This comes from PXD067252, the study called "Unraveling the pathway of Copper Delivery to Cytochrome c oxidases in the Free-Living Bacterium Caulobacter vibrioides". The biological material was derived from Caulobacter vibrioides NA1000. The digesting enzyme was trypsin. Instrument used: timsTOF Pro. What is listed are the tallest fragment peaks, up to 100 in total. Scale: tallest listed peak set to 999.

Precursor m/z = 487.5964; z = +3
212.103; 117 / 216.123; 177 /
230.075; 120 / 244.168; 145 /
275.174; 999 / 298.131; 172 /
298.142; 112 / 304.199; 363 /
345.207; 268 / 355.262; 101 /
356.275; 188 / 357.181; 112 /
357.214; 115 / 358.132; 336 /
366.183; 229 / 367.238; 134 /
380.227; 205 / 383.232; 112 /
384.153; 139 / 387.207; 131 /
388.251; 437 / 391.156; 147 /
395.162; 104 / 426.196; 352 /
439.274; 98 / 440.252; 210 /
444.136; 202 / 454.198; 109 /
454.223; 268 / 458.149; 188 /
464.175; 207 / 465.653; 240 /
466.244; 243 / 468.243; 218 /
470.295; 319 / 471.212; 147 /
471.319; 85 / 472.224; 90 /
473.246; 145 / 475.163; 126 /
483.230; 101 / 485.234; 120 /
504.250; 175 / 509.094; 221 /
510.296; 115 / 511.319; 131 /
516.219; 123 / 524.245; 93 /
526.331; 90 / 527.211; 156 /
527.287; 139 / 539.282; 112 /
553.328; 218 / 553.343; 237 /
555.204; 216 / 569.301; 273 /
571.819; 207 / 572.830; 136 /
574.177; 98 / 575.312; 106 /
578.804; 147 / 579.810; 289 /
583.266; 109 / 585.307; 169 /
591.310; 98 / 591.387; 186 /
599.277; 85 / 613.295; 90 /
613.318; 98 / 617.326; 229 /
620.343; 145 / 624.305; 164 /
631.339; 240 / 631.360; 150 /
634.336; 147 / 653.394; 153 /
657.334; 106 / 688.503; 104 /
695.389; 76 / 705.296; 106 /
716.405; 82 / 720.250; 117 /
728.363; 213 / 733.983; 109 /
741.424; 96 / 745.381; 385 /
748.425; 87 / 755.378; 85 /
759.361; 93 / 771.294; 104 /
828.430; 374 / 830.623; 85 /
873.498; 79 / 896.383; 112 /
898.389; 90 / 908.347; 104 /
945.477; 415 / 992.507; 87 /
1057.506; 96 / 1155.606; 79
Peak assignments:
275.17	y3
388.25	y4
945.48	b8
745.38	y7
358.13	int(NDQ)
470.30	b4
631.34	y6
617.33	b5
553.33	b5-CH4SO
728.36	y7-NH3
504.25	int(KIDM(+15.99))
585.31	b10-NH3++
473.25	b8++
357.21	int(KID)
613.32	y6-H2O
716.41	b6
Call: LKIDM(+15.99)VNDQLAGK
Est. probability: 99%
Modified residues: oxidation on M5
Theoretical neutral mass: 1459.7705 Da
Mass error: -2.1 ppm
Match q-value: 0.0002
Species: Caulobacter vibrioides
Measured neutral mass: 1459.767 Da
Order not shown by the fragments: L1-D4, A11-K13